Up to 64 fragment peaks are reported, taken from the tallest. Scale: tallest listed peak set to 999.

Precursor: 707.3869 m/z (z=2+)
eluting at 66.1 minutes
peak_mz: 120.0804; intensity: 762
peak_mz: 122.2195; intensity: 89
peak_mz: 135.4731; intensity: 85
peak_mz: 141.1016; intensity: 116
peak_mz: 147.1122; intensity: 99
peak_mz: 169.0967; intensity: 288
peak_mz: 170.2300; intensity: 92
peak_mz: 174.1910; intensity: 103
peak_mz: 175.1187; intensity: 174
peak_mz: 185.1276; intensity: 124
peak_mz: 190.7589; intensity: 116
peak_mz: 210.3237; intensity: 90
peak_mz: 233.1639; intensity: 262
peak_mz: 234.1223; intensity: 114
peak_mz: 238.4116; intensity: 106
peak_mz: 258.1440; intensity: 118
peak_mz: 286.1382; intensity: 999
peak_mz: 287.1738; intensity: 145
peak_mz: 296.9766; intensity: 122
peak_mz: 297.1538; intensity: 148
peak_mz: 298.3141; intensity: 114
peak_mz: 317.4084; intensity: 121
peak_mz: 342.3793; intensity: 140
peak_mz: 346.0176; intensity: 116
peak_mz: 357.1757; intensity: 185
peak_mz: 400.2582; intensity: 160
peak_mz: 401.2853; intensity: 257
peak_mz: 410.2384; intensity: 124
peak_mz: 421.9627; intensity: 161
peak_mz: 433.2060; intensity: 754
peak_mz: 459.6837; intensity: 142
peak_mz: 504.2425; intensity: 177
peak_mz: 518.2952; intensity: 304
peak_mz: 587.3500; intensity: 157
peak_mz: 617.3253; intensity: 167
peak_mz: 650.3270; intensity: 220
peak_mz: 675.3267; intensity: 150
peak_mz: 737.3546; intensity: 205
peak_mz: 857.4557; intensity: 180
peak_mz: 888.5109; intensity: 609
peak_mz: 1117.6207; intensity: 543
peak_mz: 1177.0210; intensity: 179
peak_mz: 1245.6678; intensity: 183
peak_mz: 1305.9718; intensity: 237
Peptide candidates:
1) PAQTQSTLADLLR - very strong, 99%
Bonds covered: 6 of 12; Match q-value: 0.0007; Protein match: Methionine synthase (THSYN_04930, A0A2K8U5P9); Residues: 2-14
Fragment annotation: 141.1016 = a2, 169.0967 = b2, 175.1187 = y1, 297.1538 = b3, 401.2853 = y3, 587.3500 = y5, 888.5109 = y8, 1117.6207 = y10, 1245.6678 = y11

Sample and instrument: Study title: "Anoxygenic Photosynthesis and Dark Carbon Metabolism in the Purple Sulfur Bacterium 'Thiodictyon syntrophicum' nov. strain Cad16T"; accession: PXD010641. Organism of origin: Candidatus Thiodictyon syntrophicum str. Cad16. Sample details: strain: Cad16T; genome: GCA_002813775.1; material: cells from in situ dialysis bag culture; medium: autotrophic Pfennig's medium II; setting: Lake Cadagno chemocline, in situ. Proteins were digested with trypsin. The instrument in this experiment was Q Exactive; ions were fragmented by HCD.